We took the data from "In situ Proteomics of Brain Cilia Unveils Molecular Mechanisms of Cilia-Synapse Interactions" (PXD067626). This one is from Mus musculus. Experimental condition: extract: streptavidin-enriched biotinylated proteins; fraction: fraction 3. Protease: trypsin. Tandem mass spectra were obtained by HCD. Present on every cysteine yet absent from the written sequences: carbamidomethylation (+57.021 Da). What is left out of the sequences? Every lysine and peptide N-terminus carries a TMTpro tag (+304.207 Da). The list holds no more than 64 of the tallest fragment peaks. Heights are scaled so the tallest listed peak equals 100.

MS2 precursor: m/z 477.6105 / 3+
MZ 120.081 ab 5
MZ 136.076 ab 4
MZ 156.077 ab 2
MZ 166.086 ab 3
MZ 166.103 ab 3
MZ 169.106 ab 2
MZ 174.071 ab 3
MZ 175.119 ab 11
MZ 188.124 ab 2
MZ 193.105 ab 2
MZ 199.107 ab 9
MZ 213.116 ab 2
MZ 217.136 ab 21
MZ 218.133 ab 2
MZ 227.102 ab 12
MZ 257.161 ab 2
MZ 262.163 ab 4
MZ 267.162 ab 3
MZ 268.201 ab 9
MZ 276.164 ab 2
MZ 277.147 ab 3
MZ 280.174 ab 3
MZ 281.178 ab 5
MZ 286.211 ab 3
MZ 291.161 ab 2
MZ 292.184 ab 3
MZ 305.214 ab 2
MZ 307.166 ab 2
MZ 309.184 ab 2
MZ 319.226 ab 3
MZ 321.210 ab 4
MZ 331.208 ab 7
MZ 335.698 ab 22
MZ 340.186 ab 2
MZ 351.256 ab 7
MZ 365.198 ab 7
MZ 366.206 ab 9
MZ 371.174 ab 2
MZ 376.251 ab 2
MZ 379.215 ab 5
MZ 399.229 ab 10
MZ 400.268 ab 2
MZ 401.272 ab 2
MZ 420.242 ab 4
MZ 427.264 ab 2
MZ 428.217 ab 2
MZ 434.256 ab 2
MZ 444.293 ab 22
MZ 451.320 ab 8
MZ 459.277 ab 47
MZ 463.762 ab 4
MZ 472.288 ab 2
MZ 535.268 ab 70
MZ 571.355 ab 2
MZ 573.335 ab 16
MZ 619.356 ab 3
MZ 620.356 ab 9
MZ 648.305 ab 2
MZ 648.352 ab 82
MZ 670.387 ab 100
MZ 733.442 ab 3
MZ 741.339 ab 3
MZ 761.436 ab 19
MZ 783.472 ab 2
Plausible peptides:
- DDILPELGVR: 0.99
Chemical formula: C57[13C]7H108N14[15N]2O20
Theoretical neutral mass: 1429.8101 Da
Precursor mass error: -0.3 ppm
Share of listed intensity explained: 64%
Cleavages seen: 8 of 9
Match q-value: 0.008
Species: Mus musculus
Observed mass: 1429.810 Da
Ions assigned:
y1 175.119
PE-CO internal 199.107
PE internal 227.102
y2-NH3 257.161
cleaved tag 305.214
y3 331.208
y6++ 335.698
LPE internal 340.186
b1 420.242
y4-NH3 427.264
y4 444.293
b2 535.268
y5 573.335
a3 620.356
b3 648.352
y6 670.387
a4 733.442
b4 761.436
y7 783.472